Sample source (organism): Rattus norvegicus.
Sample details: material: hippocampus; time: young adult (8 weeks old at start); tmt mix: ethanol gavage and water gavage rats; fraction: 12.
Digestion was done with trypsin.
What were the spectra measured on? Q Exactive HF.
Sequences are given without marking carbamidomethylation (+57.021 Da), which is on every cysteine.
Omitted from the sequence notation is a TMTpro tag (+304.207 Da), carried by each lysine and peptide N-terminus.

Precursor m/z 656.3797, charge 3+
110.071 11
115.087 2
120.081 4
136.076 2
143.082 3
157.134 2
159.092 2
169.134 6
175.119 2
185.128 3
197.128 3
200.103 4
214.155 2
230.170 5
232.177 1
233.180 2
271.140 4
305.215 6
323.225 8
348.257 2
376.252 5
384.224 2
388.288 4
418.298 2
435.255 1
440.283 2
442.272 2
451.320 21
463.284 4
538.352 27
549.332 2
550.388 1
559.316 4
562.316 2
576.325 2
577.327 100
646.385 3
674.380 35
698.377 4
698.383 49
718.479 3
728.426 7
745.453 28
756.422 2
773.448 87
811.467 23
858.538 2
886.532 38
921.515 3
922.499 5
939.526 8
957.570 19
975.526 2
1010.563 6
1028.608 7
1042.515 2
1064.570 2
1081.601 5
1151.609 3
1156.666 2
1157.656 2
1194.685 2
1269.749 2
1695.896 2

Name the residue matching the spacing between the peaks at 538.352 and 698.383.
Gap 160.031: cysteine (C) with carbamidomethylation, residue mass 160.031.

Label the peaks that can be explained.
y1 +K: 451.320
y2 +S: 538.352
y3 +C: 698.383
y4 +L: 811.467
y5 +Q: 939.526
y6 +A: 1010.563
y7 +A: 1081.601
y8 +I: 1194.685
b1 +A: 376.252
b2 +S: 463.284
b3 +N: 577.327
b4 +P: 674.380
b5 +V: 773.448
b6 +I: 886.532
b7 +A: 957.570
b8 +A: 1028.608
b9 +Q: 1156.666
b10 +L: 1269.749
y5-H2O: 921.515
y5-NH3: 922.499
y7-NH3: 1064.570
b3-H2O: 559.316
b5-NH3: 756.422
a1: 348.257
a3: 549.332
a4: 646.385
a5: 745.453
a6: 858.538
internal-AA-CO: 115.087
internal-AA: 143.082
internal-IA-CO: 157.134
internal-PV-CO: 169.134
internal-IA: 185.128
internal-PV: 197.128
internal-AQ: 200.103
internal-AAQ: 271.140
internal-IAAQ: 384.224
whole tag: 305.215

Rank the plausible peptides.
ASNPVIAAQLCSK
Confidence in the match: 99%
Alternative assignments: none found

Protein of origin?
Band 4.1-like protein 4B (Epb41l4b, B2RYE5), residues 427 to 439.

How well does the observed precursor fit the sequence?
The error is +0.3 ppm relative to the theoretical m/z of 656.3795.

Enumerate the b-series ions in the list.
b1, b2, b3, b4, b5, b6, b7, b8, b9 and b10.

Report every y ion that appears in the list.
y1, y2, y3, y4, y5, y6, y7 and y8.